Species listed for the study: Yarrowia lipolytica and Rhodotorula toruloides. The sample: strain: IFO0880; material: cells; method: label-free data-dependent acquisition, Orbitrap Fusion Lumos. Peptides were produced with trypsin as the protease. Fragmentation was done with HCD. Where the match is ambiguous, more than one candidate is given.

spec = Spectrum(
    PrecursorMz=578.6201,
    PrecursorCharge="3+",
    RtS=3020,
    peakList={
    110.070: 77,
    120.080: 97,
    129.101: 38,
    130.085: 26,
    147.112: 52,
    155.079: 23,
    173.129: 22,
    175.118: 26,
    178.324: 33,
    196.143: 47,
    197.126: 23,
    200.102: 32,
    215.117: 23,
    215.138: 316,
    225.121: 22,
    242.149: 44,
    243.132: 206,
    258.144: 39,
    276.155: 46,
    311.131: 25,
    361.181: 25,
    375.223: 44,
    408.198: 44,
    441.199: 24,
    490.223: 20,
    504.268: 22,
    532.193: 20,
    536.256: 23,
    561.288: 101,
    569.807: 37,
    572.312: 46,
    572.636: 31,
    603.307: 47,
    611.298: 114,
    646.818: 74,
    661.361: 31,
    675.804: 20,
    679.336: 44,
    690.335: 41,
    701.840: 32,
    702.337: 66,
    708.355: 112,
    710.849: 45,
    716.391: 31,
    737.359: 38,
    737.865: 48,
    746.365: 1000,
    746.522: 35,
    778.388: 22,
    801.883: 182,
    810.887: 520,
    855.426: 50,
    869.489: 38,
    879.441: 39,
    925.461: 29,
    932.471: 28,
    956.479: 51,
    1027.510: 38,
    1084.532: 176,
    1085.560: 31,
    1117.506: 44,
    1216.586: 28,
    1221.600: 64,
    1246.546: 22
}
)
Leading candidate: LEAQAHGATFFGEVEK (prob. 99%)
Mass error: -2.1 ppm
Cleavages seen: 15 of 15
Precursor neutral mass: 1732.838 Da
Stretches of unproven order: none
Peaks accounted for: 746.365 -> y14^2, 810.887 -> y15^2, 215.138 -> a2, 243.132 -> b2, 801.883 -> y15-H2O^2, 1084.532 -> y10, 611.298 -> y11^2, 708.355 -> y6, 561.288 -> y5, 120.080 -> imm(F), 110.070 -> imm(H), 646.818 -> y12^2, 702.337 -> y13-NH3^2, 1221.600 -> y11, 147.112 -> y1, 956.479 -> y8, 855.426 -> y7, 737.865 -> y14-NH3^2, 276.155 -> y2, 710.849 -> y13^2, 408.198 -> AQAH internal, 375.223 -> y3, 690.335 -> y6-H2O, 879.441 -> b9, 258.144 -> y2-H2O, 1027.510 -> y9, 737.359 -> y14-H2O^2, 129.101 -> y1-H2O, 701.840 -> y13-H2O^2, 200.102 -> AQ internal, 130.085 -> y1-NH3, 778.388 -> b8, 504.268 -> y4, 225.121 -> b2-H2O